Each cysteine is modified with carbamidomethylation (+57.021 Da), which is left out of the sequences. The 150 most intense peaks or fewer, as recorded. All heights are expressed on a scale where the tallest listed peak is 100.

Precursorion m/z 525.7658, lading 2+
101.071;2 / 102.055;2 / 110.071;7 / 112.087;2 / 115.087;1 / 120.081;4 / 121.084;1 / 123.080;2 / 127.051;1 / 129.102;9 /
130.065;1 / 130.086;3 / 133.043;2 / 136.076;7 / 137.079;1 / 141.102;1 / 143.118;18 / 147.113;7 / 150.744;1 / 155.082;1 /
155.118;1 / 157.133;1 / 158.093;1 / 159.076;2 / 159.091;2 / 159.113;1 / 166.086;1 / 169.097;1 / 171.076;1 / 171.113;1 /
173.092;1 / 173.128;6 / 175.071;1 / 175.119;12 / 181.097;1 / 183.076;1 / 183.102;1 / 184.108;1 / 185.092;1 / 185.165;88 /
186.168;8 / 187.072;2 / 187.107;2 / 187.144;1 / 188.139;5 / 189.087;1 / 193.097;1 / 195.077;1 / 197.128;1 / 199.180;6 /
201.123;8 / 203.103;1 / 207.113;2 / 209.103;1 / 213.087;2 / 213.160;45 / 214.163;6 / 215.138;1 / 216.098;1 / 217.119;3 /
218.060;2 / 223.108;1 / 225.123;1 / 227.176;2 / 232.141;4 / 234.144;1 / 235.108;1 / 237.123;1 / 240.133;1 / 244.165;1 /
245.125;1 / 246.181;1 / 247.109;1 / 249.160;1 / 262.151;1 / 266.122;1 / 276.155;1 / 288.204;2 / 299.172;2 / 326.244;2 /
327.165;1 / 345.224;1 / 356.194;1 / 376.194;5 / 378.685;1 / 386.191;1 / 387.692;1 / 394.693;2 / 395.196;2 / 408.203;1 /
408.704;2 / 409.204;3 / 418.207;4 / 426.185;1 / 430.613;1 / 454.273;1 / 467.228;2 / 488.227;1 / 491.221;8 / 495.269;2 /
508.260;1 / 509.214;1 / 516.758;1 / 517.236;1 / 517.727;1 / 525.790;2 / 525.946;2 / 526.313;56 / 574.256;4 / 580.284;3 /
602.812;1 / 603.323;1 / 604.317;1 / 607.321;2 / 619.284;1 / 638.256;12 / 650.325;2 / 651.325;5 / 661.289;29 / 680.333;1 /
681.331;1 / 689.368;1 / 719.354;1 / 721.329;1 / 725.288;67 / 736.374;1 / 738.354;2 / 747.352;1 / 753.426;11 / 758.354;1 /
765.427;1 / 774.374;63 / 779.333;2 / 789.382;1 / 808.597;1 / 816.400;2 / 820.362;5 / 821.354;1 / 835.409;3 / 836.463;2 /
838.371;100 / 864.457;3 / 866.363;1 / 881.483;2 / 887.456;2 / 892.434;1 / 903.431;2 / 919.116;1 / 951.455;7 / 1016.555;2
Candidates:
- VILSM(+15.99)DNSR (prob. 0.99)
Mods: oxidation on M5
Molecular formula: C42H75N13O16S
Precursor error: -0.5 ppm
Matched intensity: 65%
Bond coverage: 8 of 8
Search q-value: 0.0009
Protein: Keratin, type II cytoskeletal 2 epidermal (KRT2, P35908)
Neutral mass: 1049.517 Da
Specificity: one end was not made by the enzyme
Residues the ladder does not order: none
Explained peaks: 175.119 -> y1, 262.151 -> y2, 376.194 -> y3, 491.221 -> y4, 638.256 -> y5, 725.288 -> y6, 838.371 -> y7, 951.455 -> y8, 213.160 -> b2, 326.244 -> b3, 789.382 -> b7, 158.093 -> y1-NH3, 245.125 -> y2-NH3, 574.256 -> y5-CH4SO, 661.289 -> y6-CH4SO, 774.374 -> y7-CH4SO, 820.362 -> y7-H2O, 821.354 -> y7-NH3, 887.456 -> y8-CH4SO, 467.228 -> y8-H2O^2, 185.165 -> a2, 516.758 -> precursor-H2O^2, 173.128 -> internal LS-CO, 199.180 -> internal IL-CO, 201.123 -> internal LS, 227.176 -> internal IL, 112.087 -> immonium R-NH3, 186.168 -> a2 13C, 214.163 -> b2 13C

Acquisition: Derived from Nicotiana benthamiana. Sample details: material: leaf nuclear fractions and isolated Cajal bodies; extract: fluorescence-activated sorted nuclei and particles, crosslink reversed; method: label-free, Orbitrap Exploris 480, top20 HCD; pooled peak list. Cleavage enzyme: trypsin. Note that fragments of known charge are reported as if singly charged.